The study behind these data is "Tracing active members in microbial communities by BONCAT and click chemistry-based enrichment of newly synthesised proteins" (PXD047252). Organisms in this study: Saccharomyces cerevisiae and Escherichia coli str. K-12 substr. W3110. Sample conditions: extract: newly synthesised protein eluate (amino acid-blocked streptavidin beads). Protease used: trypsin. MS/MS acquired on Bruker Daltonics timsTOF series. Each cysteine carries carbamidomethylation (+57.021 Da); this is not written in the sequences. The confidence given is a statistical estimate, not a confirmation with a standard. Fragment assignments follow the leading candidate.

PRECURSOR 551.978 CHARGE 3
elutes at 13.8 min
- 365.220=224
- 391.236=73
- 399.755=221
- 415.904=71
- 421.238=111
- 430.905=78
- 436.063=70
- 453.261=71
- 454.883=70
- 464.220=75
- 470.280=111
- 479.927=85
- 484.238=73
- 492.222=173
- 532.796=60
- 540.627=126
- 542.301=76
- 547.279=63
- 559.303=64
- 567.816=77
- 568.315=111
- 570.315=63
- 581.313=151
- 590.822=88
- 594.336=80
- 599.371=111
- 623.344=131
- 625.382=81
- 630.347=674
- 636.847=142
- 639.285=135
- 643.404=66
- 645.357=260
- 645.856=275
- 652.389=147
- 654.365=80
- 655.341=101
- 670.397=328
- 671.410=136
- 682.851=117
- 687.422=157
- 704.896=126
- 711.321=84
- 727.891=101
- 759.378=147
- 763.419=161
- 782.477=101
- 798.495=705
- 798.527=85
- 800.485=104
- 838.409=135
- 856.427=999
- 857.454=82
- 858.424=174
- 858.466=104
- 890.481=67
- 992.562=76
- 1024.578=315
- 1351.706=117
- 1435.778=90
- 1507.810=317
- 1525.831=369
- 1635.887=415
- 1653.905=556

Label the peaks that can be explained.
365.220	y3
391.236	b7-NH3++
399.755	b7++
453.261	b4-NH3
470.280	b4
492.222	int PEAGH
559.303	y5
567.816	b11-H2O++
568.315	b11-NH3++
630.347	y6
636.847	b12-NH3++
639.285	int PEAGHF
645.357	b12++
645.856	b12++ isotope
652.389	b6-H2O
670.397	b6
727.891	y13++
759.378	y7
763.419	y14++
798.495	b7
838.409	y8-H2O
856.427	y8
1024.578	b9
1507.810	b14
1525.831	y14

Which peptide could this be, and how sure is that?
KANRVTKPEAGHFAK (0.99)

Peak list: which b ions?
b4, b6, b7, b9, b12 and b14.